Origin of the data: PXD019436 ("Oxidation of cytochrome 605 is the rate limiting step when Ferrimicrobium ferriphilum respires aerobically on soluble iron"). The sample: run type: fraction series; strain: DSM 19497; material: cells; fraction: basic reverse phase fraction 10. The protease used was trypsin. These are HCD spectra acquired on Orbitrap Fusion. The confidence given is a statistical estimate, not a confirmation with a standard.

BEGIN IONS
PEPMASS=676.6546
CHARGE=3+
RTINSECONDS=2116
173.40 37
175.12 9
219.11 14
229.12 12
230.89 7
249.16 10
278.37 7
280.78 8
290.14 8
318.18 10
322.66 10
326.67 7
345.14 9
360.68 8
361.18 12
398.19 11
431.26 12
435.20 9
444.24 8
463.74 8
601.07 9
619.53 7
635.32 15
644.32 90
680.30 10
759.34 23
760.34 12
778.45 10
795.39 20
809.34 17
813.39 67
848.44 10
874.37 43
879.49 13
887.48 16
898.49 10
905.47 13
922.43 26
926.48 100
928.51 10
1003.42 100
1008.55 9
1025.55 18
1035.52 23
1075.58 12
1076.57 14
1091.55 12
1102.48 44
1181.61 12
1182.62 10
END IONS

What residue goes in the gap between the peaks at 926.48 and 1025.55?
Gap: 99.07 | Match: valine (V) | Residue mass: 99.07

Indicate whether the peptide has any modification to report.
No.

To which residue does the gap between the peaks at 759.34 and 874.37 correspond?
Delta = 115.03; match: aspartate (D) (residue mass 115.03).

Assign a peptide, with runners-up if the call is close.
HLLSMSSGLVEDDPWADR (prob. 0.99)

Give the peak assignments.
- y1, 175.12
- int VE, 229.12
- y2, 290.14
- y5^2, 322.66
- y3, 361.18
- b8-H2O^2, 398.19
- b9^2, 463.74
- y5, 644.32
- y12^2, 680.30
- y6, 759.34
- b8-H2O, 795.39
- b8, 813.39
- y7, 874.37
- b9, 926.48
- y8, 1003.42
- b10, 1025.55
- y9, 1102.48

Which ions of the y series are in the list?
y1, y2, y3, y5, y6, y7, y8, y9 and y12.

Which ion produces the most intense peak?
You are looking at b9 at m/z 926.48, which corresponds to the first 9 residues (HLLSMSSGL), charge 1+.

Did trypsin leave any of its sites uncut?
Zero missed sites.